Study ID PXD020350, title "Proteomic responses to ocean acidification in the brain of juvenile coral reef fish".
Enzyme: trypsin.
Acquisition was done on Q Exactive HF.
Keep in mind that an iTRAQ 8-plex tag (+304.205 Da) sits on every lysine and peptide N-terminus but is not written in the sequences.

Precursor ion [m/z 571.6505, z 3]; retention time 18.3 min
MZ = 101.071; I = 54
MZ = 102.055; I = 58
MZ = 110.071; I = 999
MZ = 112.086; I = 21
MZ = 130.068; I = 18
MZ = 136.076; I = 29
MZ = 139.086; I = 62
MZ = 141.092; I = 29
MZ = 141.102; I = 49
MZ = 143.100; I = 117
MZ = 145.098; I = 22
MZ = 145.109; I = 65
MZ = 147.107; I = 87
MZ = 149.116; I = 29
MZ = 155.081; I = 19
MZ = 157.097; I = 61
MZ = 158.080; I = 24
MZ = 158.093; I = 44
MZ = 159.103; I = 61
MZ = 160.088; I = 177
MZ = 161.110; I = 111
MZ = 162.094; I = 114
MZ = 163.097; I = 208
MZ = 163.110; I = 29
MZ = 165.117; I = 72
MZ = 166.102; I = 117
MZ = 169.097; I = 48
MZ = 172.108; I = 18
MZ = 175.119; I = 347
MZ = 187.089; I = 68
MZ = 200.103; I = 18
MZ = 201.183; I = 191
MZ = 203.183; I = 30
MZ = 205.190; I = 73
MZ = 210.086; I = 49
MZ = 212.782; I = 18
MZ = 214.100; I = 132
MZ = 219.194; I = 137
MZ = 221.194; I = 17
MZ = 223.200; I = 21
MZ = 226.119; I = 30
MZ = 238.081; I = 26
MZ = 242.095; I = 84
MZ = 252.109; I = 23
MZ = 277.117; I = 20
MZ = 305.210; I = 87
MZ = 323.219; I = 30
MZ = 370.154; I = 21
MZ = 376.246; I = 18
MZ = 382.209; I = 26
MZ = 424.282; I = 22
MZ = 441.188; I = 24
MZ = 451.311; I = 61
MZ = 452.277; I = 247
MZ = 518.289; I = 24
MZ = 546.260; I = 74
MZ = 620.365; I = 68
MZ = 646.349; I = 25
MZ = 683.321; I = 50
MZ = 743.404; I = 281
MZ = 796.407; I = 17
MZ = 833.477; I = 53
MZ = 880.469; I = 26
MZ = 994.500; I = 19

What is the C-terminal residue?
It is arginine (R).

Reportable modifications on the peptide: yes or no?
No modifications to list.

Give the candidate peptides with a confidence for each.
FPAVNHPQTLER - 0.99

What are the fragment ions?
imm. H: 110.071
y1: 175.119
y6: 743.404
b1: 452.277
intact tag: 305.210
b3: 620.365
imm. E: 102.055
imm. Q: 101.071
b5: 833.477
internal-PA-28: 141.102
internal-PA: 169.097
y1-17: 158.093
internal-PQ: 226.119
y7: 880.469
internal-PAVN: 382.209
y5: 646.349
y4: 518.289
internal-NH: 252.109
a1: 424.282
imm. R-17: 112.086
y8: 994.500

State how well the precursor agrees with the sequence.
We calculate m/z 571.6510, so the error is -0.9 ppm.